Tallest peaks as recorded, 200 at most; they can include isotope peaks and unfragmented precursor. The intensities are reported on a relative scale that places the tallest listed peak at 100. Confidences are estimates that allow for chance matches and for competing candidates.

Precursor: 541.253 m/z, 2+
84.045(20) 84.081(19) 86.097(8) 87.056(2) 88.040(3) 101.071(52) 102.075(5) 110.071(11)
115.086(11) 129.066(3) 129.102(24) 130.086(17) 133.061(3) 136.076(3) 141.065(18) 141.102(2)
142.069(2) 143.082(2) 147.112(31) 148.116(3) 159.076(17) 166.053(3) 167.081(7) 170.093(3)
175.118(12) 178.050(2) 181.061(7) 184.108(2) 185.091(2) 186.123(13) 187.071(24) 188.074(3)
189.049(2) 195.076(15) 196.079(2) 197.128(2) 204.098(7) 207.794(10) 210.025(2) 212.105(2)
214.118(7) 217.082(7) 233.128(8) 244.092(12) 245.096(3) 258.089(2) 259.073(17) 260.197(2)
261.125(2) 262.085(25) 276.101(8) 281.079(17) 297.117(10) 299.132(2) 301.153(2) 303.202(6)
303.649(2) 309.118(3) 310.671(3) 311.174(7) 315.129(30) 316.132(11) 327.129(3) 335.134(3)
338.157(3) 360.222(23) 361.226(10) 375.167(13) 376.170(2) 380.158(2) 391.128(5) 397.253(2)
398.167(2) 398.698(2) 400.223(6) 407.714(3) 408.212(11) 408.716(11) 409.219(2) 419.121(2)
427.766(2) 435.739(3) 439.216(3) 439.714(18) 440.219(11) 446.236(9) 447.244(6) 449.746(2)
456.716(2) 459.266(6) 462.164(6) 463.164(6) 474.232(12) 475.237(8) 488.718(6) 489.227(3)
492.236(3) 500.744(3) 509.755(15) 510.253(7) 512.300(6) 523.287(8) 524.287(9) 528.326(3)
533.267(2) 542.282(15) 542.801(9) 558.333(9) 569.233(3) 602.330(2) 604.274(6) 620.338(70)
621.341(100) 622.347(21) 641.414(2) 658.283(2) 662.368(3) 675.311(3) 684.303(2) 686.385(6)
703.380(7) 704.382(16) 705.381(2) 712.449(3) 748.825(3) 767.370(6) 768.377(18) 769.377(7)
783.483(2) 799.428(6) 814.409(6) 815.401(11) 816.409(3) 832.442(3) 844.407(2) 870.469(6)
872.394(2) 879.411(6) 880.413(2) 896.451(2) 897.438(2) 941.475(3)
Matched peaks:
147.112: y1
303.202: y3
360.222: y4
523.287: y5
620.338: y6
310.671: y6++
767.370: y7
187.071: b2
315.129: b3
462.164: b4
129.102: y1-H2O
130.086: y1-NH3
297.117: b3-H2O
398.167: b4-CH4SO
658.283: b6-CH4SO
159.076: a2
214.118: internal GGV
375.167: internal PYGG
391.128: internal DQM[Oxidation]
474.232: internal PYGGV
84.045: imm(Q-NH3)
84.081: imm(K-NH3)
88.040: imm(D)
101.071: imm(Q)
136.076: imm(Y)
102.075: imm(Q) iso1
148.116: y1 iso1
188.074: b2 iso1
316.132: b3 iso1
361.226: y4 iso1
376.170: internal PYGG iso1
475.237: internal PYGGV iso1
Best match: ADQM[Oxidation]PYGGVK
ID confidence: high, 99%
Chemical formula: C46H72N12O16S | Bonds covered: 7 of 9

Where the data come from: Sampled organism(s): Amycolatopsis mediterranei S699. The sample: material: cells. Proteins were subjected to digestion with trypsin. Instrument | Q Exactive.